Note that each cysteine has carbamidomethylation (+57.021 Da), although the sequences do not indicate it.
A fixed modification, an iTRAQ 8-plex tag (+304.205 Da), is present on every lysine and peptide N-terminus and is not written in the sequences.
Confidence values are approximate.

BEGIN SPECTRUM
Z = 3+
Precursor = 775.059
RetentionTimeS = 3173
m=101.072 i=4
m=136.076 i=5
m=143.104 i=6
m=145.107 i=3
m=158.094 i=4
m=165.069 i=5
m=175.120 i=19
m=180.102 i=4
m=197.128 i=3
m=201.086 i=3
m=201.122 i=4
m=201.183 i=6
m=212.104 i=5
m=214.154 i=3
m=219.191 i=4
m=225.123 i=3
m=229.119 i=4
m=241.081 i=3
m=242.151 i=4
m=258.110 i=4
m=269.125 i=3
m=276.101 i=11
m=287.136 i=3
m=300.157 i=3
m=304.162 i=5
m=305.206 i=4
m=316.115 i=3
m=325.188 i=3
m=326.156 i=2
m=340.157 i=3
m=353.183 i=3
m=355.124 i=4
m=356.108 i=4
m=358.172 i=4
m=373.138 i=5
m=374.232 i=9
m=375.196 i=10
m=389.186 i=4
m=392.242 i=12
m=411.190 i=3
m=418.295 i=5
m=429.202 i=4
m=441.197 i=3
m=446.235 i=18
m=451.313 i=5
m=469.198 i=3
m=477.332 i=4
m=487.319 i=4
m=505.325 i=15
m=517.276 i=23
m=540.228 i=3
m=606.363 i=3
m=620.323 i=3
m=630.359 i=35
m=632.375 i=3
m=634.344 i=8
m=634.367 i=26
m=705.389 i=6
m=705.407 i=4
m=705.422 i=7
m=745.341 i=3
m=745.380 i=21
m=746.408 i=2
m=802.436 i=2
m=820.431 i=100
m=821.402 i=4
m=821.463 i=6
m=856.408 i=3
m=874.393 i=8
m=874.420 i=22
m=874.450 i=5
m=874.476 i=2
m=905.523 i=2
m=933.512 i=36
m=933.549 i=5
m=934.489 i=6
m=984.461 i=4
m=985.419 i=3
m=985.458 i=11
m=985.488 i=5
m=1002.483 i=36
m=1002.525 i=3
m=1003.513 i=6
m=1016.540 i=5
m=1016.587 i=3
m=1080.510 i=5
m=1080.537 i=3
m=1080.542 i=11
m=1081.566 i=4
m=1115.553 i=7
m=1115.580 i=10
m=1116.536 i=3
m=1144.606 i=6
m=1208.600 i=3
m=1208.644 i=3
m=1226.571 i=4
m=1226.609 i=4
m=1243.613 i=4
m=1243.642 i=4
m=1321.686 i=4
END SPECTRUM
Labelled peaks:
820.431: b5
1002.483: y9
933.512: b6
630.359: y6
634.367: b3
517.276: y5
874.420: y8
745.380: y7
175.120: y1
446.235: y4
505.325: b2
392.242: b1
1080.542: b7
985.458: y9-NH3
276.101: internal M[+15.9949]Q
375.196: y3
1115.580: y10
1144.606: b8-CH4SO
304.162: y2
358.172: y3-NH3
705.407: b4
1243.642: y11
429.202: y4-NH3
242.151: internal QL
487.319: b2-H2O
229.119: internal DL
1226.609: y11-NH3
477.332: a2
158.094: y1-NH3
389.186: internal LM[+15.9949]Q
201.122: internal DL-CO
1321.686: b9
984.461: y9-H2O
287.136: y2-NH3
856.408: y8-H2O
201.086: internal EA
214.154: internal QL-CO
1208.600: b8
606.363: a3
316.115: internal EAD
905.523: a6
802.436: b5-H2O
Candidates:
  SLEADLM[+15.9949]QLQEDLAAAER (99%)
Mods: oxidation on M7; Bonds covered: 17 of 17; From protein: Myosin heavy chain 11 (MYH11, A0ABI7XLU1); Protein positions: 1691-1708; Taxon: Felis catus

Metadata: The biological material was derived from Felis catus. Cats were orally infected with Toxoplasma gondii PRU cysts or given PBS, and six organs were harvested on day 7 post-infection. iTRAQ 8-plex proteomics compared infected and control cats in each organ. Sample conditions: time: 7 days post-infection. Proteins were digested with trypsin. Spectra were acquired on TripleTOF 5600.